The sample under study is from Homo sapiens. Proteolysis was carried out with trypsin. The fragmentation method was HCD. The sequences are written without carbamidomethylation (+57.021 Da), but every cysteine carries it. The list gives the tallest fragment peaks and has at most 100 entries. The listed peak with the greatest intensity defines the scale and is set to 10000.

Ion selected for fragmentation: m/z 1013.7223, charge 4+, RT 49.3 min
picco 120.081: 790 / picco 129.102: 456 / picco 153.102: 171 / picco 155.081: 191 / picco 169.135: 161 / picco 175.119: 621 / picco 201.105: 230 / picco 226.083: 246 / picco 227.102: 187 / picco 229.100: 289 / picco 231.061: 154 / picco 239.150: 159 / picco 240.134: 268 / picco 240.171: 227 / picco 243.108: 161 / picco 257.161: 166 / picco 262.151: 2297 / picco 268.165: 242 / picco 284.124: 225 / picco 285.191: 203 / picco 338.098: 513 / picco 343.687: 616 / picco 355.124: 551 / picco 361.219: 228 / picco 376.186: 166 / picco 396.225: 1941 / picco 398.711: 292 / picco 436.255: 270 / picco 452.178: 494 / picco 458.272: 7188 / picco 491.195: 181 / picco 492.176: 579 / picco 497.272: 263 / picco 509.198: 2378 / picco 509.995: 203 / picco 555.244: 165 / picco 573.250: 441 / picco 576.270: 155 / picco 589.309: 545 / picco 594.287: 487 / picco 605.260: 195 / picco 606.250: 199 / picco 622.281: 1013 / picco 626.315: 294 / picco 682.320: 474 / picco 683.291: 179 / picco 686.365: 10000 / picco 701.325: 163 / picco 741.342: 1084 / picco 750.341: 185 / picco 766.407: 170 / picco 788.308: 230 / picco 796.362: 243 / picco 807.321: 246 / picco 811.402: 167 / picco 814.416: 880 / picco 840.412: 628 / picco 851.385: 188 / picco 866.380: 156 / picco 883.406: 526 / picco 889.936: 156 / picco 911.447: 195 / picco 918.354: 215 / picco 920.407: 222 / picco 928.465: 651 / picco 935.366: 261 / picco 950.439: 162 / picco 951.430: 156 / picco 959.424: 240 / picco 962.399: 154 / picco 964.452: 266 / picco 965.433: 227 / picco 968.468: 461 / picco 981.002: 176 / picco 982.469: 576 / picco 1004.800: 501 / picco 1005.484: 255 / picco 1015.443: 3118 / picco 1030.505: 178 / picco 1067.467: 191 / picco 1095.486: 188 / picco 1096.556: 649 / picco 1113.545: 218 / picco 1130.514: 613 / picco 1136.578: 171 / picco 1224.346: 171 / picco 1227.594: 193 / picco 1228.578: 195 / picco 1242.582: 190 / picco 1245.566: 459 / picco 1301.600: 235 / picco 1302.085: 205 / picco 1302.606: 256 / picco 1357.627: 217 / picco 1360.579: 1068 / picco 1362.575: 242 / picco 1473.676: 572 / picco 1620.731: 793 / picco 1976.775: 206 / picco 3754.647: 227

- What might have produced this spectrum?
  [-17.0265]-QNEPGLQTEDVQKPPLQMDNSVFLDDDSNQPMPVSR
Estimated confidence: near certain

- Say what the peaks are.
  120.081 (immonium F), 155.081 (internal PG), 175.119 (y1+), 201.105 (internal PM-CO), 226.083 (b2+), 227.102 (internal EP), 229.100 (internal PM), 231.061 (internal DD), 243.108 (internal NQ), 257.161 (internal QK), 262.151 (y2+), 268.165 (internal PGL), 284.124 (internal EPG), 338.098 (b3-NH3+), 343.687 (y6++), 355.124 (b3+), 361.219 (y3+), 376.186 (internal FLD), 396.225 (internal PGLQ), 398.711 (y7-H2O++), 436.255 (internal PPLQ), 452.178 (b4+), 458.272 (y4+), 491.195 (b5-H2O+), 492.176 (b5-NH3+), 497.272 (internal PGLQT), 509.198 (b5+), 589.309 (y5+), 594.287 (a6+), 605.260 (b6-NH3+), 622.281 (b6+), 626.315 (internal PGLQTE), 682.320 (internal PPLQMD), 686.365 (y6+), 750.341 (b7+), 814.416 (y7+), 851.385 (b8+), 911.447 (y8-NH3+), 928.465 (y8+), 1130.514 (y10+), 1245.566 (y11+), 1301.600 (y23++), 1360.579 (y12+), 1473.676 (y13+), 1620.731 (y14+)

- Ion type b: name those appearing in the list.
  b2, b3, b4, b5, b6, b7 and b8.

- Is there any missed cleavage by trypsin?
  No missed sites.

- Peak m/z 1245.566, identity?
  The peak at m/z 1245.566 is the ion y11+, which here means the last 11 residues (DDSNQPMPVSR), charge 1+.